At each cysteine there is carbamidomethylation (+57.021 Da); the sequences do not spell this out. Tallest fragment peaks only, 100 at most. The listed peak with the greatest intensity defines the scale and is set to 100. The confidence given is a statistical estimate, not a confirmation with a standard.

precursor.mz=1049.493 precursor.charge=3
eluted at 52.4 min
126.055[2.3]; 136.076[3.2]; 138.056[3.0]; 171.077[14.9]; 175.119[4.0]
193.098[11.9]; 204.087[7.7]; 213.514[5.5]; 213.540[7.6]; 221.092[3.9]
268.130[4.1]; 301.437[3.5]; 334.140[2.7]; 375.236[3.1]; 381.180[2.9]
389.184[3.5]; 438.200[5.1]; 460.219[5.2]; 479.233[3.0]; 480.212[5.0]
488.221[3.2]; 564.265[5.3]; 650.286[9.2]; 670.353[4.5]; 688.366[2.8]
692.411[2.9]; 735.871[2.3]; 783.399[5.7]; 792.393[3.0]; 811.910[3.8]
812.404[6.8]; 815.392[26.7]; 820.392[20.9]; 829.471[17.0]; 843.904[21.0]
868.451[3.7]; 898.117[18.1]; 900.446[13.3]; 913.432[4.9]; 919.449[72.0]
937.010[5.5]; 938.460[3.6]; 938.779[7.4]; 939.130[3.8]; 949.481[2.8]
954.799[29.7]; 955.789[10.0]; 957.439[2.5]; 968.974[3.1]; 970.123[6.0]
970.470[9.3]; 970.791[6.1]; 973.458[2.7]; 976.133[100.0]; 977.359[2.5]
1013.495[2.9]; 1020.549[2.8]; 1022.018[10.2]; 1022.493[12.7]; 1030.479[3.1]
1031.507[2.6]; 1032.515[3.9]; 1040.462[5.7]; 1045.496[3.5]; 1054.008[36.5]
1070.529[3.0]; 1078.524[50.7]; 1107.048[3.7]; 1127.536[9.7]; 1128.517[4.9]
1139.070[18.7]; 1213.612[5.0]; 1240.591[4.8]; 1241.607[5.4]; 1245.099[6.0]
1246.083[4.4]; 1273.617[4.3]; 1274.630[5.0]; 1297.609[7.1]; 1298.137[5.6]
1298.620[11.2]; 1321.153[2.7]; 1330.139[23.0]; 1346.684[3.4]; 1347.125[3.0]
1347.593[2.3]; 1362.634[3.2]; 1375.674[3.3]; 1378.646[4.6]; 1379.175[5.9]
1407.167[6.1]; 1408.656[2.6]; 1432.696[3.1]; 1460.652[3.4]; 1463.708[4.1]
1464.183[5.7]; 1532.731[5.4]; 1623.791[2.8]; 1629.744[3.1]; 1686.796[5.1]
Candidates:
* GYP[+15.9949]GPP[+15.9949]GPDGIP[+15.9949]GHIGPP[+15.9949]GPSSM[+15.9949]DHGFLVTR (tentative)
* GYP[+15.9949]GPP[+15.9949]GPDGIP[+15.9949]GHIGPPGP[+15.9949]SSM[+15.9949]DHGFLVTR (doubtful)
Localization is not certain.
Precursor neutral mass: 3145.457 Da
Ions assigned, taking the likeliest candidate:
  175.12 y1
  375.24 y3
  692.41 y6
  829.47 y7
  1362.63 y12
  1532.73 y14
  815.39 y15++
  1686.80 y16
  843.90 y16++
  900.45 y17++
  968.97 y18++
  1054.01 y20++
  1139.07 y22++
  1245.10 y24++
  1273.62 y25++
  1330.14 y26++
  1378.65 y27++
  1407.17 y28++
  1463.71 y29++
  976.13 y29+++
  221.09 b2
  334.14 b3
  488.22 b5
  1040.46 b11
  1347.59 b14
  1045.50 y20-NH3++
  1241.61 y25-CH4SO++
  1298.14 y26-CH4SO++
  193.10 a2
  460.22 a5
  268.13 P[+15.9949]GP internal
  381.18 P[+15.9949]GPP[+15.9949] internal
  438.20 P[+15.9949]GPP[+15.9949]G internal
  480.21 PP[+15.9949]GPD internal
  136.08 immonium Y

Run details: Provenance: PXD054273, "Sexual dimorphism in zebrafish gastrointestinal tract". Sample: Danio rerio. Experimental condition: material: gastrointestinal tract. The proteins underwent trypsin digestion. Acquired on Q Exactive HF with HCD.